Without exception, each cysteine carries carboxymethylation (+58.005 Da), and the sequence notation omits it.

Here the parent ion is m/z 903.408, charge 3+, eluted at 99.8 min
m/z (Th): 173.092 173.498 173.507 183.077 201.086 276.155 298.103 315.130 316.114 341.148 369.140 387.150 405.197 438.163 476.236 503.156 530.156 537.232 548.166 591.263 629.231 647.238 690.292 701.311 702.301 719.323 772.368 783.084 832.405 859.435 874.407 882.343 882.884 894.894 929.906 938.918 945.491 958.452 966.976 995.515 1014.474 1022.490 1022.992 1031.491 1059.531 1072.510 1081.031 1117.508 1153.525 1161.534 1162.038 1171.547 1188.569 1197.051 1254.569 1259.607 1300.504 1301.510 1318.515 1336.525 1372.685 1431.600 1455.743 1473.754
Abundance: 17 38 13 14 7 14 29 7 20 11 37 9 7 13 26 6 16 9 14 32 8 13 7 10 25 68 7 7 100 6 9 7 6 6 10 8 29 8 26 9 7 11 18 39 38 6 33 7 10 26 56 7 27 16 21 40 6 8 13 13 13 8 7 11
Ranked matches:
* EADACVESEDKTLAENLIQDAEEK - 0.99
Mods: only the fixed ones | Formula: C110H178N28O49S | Bonds covered: 18 of 23 | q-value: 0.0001 | Measured neutral mass: 2707.202 Da
Explained peaks: {"a2": 173.092, "b2-H2O": 183.077, "b2": 201.086, "y2": 276.155, "b3-H2O": 298.103, "internal AEN": 315.130, "b3": 316.114, "b4-H2O": 369.140, "b4": 387.150, "y3": 405.197, "y4": 476.236, "b5-H2O": 530.156, "b5": 548.166, "y5": 591.263, "b6-H2O": 629.231, "b6": 647.238, "y6-H2O": 701.311, "y6-NH3": 702.301, "y6": 719.323, "y7": 832.405, "b17-H2O^2": 929.906, "b17^2": 938.918, "y8": 945.491, "y17-NH3^2": 958.452, "y17^2": 966.976, "y18-H2O^2": 1022.490, "y18-NH3^2": 1022.992, "y18^2": 1031.491, "y9": 1059.531, "y19-NH3^2": 1072.510, "y19^2": 1081.031, "y20^2": 1161.534, "y20^2 iso1": 1162.038, "y10-NH3": 1171.547, "y10": 1188.569, "y21^2": 1197.051, "y22^2": 1254.569, "y11": 1259.607, "b12-H2O": 1318.515, "b12": 1336.525, "y12": 1372.685, "b13-H2O": 1431.600, "y13-H2O": 1455.743, "y13": 1473.754}

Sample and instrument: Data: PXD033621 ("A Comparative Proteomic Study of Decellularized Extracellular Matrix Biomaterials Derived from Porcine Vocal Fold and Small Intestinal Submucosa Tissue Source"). Material from Sus scrofa was analysed. Digest: trypsin. Instrument = Orbitrap Fusion.